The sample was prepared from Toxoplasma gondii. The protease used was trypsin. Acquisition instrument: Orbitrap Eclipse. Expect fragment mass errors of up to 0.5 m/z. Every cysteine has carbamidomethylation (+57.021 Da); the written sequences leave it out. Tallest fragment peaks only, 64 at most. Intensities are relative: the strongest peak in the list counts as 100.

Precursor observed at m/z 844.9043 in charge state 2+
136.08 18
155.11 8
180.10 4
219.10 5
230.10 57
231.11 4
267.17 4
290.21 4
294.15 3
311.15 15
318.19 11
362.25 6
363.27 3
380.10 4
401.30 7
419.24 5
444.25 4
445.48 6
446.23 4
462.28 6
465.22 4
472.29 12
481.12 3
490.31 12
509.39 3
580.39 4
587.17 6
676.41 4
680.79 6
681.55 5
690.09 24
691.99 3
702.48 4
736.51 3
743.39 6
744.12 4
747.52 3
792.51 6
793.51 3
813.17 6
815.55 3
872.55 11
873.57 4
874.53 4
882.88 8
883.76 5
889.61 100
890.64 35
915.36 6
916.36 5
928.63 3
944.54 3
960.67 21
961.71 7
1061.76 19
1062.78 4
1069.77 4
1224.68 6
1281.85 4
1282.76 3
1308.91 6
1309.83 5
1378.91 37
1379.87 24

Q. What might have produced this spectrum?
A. YM(ox)PGYTAPPSLNAYK
Match confidence: 99%

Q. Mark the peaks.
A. 889.61 is y8, 1378.91 is y13, 890.64 is y8 isotope, 690.09 is y13^2, 960.67 is y9, 1061.76 is y10, 311.15 is b2, 872.55 is y8-NH3, 961.71 is y9 isotope, 1308.91 is b12, 792.51 is y7, 445.48 is y8^2, 1224.68 is y11, 1309.83 is b12 isotope, 1062.78 is y10 isotope, 465.22 is b4, 873.57 is y8-NH3 isotope, 1281.85 is y12, 793.51 is y7 isotope, 481.12 is y9^2, 1282.76 is y12 isotope

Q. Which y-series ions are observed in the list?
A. y7, y8, y9, y10, y11, y12 and y13.